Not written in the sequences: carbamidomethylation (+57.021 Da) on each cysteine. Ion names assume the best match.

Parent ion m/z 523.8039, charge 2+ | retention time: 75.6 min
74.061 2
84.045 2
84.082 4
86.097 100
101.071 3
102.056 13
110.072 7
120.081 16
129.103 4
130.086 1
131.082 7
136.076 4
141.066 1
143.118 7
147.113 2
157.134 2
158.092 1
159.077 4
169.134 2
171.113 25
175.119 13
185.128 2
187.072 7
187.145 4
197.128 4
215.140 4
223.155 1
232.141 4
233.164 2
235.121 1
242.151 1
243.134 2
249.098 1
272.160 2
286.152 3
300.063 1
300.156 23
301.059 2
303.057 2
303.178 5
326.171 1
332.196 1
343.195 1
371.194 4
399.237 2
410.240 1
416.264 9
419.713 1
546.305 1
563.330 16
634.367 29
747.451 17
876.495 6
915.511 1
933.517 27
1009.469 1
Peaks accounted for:
| m/z | ion |
|---|---|
| 175.119 | y1 |
| 303.178 | y2 |
| 416.264 | y3 |
| 563.330 | y4 |
| 634.367 | y5 |
| 747.451 | y6 |
| 876.495 | y7 |
| 933.517 | y8 |
| 171.113 | b2 |
| 300.156 | b3 |
| 158.092 | y1-NH3 |
| 286.152 | y2-NH3 |
| 399.237 | y3-NH3 |
| 546.305 | y4-NH3 |
| 915.511 | y8-H2O |
| 143.118 | a2 |
| 272.160 | a3 |
| 157.134 | internal LA-CO |
| 159.077 | internal GE-CO |
| 185.128 | internal LA |
| 187.072 | internal GE |
| 215.140 | internal EL-CO |
| 242.151 | internal LQ |
| 243.134 | internal EL |
| 332.196 | internal LAF |
| 371.194 | internal GELA |
| 84.045 | imm E-H2O |
| 86.097 | imm L/I |
| 101.071 | imm Q |
| 102.056 | imm E |
| 120.081 | imm F |
Peptide call: IGELAFLQR [confident]
Modified residues: none
Molecular formula: C48H79N13O13
Precursor error: +1.2 ppm
Explained intensity: 85%
Source protein: Capsule polysaccharide biosynthesis (Pden_3555, A1B7Y1)
Organism: Paracoccus denitrificans
Measured neutral mass: 1045.593 Da
Order not shown by the fragments: none

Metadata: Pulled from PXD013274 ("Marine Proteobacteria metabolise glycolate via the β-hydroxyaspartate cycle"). Derived from Paracoccus denitrificans PD1222. Digest: trypsin. The experiment used Q Exactive as its mass spectrometer.